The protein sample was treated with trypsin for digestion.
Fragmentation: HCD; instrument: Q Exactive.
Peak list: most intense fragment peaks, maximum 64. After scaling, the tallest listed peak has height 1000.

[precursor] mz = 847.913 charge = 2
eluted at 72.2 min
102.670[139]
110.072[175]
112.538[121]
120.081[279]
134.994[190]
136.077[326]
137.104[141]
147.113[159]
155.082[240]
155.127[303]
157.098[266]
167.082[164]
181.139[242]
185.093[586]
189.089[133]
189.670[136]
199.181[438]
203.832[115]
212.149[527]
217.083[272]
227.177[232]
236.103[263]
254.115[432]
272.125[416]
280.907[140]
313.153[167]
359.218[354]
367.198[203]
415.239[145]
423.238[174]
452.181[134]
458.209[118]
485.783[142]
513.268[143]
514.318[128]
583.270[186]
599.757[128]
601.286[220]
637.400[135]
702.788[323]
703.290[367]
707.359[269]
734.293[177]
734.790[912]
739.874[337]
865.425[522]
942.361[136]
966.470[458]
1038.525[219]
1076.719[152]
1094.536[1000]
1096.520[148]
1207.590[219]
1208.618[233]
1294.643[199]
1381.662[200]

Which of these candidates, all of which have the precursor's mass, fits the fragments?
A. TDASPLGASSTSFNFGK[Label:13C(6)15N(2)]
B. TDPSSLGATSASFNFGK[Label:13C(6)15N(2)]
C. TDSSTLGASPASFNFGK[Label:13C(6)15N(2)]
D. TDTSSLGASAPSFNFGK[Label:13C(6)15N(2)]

TDPSSLGATSASFNFGK[Label:13C(6)15N(2)], labeled B. b and y ions that find a matching peak: 6 for A, 12 for B, 6 for C and 6 for D.

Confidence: confident, 99%
Fragment annotation: {"120.081": "imm(F)", "155.127": "y1", "189.089": "a2", "212.149": "y2", "217.083": "b2", "254.115": "internal-PSS-H2O", "272.125": "internal-PSS", "359.218": "y3", "513.268": "internal-PSSLGA", "583.270": "b6-H2O", "601.286": "b6", "707.359": "y6", "739.874": "y15++", "865.425": "y8", "966.470": "y9", "1094.536": "y11", "1294.643": "y13", "1381.662": "y14"}